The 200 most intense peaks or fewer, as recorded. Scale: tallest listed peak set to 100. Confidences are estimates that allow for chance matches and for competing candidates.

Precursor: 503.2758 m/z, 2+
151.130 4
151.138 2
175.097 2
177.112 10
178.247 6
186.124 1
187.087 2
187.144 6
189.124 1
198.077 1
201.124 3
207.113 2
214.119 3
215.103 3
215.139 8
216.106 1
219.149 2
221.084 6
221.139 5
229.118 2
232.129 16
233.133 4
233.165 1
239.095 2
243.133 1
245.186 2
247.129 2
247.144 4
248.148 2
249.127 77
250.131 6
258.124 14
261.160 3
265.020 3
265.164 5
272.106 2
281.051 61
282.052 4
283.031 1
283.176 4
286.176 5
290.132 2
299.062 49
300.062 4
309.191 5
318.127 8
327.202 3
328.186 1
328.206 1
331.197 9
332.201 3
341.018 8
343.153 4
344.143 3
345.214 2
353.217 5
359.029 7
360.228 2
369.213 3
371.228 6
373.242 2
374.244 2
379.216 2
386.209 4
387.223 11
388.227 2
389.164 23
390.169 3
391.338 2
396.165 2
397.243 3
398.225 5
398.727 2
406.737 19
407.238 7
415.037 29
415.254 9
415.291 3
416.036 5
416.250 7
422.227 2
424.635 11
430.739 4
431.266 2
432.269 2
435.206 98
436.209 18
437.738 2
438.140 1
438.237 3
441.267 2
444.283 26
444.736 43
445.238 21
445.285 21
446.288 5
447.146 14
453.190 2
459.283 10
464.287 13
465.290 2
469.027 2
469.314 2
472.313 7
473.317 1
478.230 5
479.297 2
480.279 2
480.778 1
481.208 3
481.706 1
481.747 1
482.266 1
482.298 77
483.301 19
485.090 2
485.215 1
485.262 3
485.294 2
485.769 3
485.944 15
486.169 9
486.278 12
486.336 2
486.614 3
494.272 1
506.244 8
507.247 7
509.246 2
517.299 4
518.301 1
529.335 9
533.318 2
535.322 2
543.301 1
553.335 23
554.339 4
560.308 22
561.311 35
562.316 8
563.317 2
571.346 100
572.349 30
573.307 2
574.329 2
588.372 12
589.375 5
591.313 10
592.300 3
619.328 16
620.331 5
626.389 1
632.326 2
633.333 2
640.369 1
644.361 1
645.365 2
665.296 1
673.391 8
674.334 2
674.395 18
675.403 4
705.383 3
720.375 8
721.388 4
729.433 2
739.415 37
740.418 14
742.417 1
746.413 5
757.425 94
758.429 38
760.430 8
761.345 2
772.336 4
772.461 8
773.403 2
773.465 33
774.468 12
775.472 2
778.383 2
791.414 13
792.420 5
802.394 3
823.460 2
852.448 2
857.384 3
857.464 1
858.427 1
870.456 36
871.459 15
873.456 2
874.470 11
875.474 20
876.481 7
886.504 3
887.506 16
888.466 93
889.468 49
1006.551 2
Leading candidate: TLATIAWMV (confidence 99%)
Mods: none
Elemental formula: C47H76N10O12S
Mass error: +0.6 ppm
Share of listed intensity explained: 50%
Taxon: Homo sapiens
Stretches of unproven order: T1-L2
Assignments: b6+ 571.346 | y3+ 435.206 | b7+ 757.425 | b8+ 888.466 | y2+ 249.127 | b5-H2O+ 482.298 | b8+ isotope 889.468 | b7+ isotope 758.429 | b7-H2O+ 739.415 | b8-H2O+ 870.456 | b6+ isotope 572.349 | int(AWM) 389.164 | b6-H2O+ 553.335 | b5-H2O+ isotope 483.301 | y3+ isotope 436.209 | y5+ 619.328 | b8-H2O+ isotope 871.459 | b7-H2O+ isotope 740.418 | int(AW) 258.124 | y7+ 791.414 | b4+ 387.223 | y4+ 506.244 | y6+ 720.375 | b2+ 215.139 | int(WM) 318.127 | y2+ isotope 250.131 | a2+ 187.144 | y5+ isotope 620.331 | y7+ isotope 792.420 | b3+ 286.176 | b6-H2O+ isotope 554.339 | b4-H2O+ 369.213 | int(AWM) isotope 390.169 | b4+ isotope 388.227 | y7-H2O+ 773.403 | int(WM-CO) 290.132 | a7+ 729.433 | precursor-H2O++ 494.272
Likely interfering peptide: SYGGLLGNLL/2 at m/z 503.78, with y2+ 245.186 | y4+ 416.250 | b5+ 478.230 | y5+ 529.335 | b6+ 591.313

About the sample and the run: Source organism: Homo sapiens. The sample: material: CD34-enriched hematopoietic progenitor cells from mobilized blood; clinical group: benign (no hematological malignancy); extract: HLA class I peptides (W6/32 immunoaffinity); method: nano-LC-MS/MS, Orbitrap Fusion Lumos, CID, positive. The workflow contained no protease digestion step. Fragmentation = CID.